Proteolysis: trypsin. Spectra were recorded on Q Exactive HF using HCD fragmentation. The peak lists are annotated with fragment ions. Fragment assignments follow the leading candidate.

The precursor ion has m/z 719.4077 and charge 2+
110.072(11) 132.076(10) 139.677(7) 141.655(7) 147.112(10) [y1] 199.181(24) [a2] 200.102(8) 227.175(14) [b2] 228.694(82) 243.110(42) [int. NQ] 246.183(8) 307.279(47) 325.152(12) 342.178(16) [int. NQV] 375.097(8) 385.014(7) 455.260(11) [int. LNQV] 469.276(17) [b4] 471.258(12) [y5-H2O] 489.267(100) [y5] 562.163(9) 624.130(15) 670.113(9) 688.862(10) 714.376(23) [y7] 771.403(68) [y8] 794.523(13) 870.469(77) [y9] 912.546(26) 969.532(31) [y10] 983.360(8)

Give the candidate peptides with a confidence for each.
- LLNQVVGPQPGSTK (prob. 99%)

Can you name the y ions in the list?
y1, y5, y7, y8, y9 and y10.

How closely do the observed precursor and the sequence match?
The error is +1.5 ppm, given a calculated m/z of 719.4066.